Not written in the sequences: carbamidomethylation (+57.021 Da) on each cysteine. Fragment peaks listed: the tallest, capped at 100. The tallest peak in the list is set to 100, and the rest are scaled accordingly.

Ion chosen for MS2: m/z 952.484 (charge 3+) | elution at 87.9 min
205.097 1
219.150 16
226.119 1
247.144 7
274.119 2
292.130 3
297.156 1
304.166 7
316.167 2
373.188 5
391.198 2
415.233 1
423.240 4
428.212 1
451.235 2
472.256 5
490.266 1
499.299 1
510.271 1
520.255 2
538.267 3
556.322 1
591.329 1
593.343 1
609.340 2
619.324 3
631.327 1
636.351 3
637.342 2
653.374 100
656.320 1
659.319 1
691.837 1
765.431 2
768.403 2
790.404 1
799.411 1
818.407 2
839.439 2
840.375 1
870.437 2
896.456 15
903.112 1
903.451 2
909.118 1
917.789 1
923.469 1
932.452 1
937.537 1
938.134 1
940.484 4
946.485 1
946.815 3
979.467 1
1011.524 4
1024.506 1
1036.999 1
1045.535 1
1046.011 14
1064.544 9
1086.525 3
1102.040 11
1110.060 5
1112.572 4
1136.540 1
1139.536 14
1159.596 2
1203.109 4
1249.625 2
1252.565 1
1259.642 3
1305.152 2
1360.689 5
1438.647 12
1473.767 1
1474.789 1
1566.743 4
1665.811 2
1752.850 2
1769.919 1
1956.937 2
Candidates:
1) FVGFSVKPSDPQAITFTATADPGPLNR and a sodium ion in place of a proton (+21.982 Da), position not fixed by the fragments - 90%
Source protein: Flagellar associated protein (CHLRE_02g081050v5, A0A2K3E0J7); Observed mass: 2854.430 Da
Peak annotations:
653.374 → y6
219.150 → a2
1046.011 → y20^2+
1102.040 → b21^2+
247.144 → b2
304.166 → b3
1360.689 → y13
1110.060 → y21^2+
1112.572 → y11
940.484 → y9
423.240 → a4
1011.524 → y10
1203.109 → y23^2+
636.351 → y6-NH3
1086.525 → b10
619.324 → b6-H2O
1259.642 → y12
292.130 → int. GFS
538.267 → b5
946.815 → precursor-NH3^3+
637.342 → b6
768.403 → y7
870.437 → y25^3+
1159.596 → y22^2+
391.198 → int. VGFS
839.439 → y8
274.119 → int. GFS-H2O
1305.152 → y25^2+
609.340 → a6
765.431 → b7
520.255 → b5-H2O
451.235 → b4
1769.919 → y17
1473.767 → y14
691.837 → b13^2+
226.119 → int. PQ
946.485 → precursor-H2O^3+
923.469 → y9-NH3
556.322 → y5
1036.999 → y20-H2O^2+
499.299 → y4
205.097 → int. GF
297.156 → int. PQA
510.271 → a5
656.320 → b12^2+

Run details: The sample analysed here came from Chlamydomonas reinhardtii. Digestion: trypsin. Spectra from Orbitrap Exploris 480.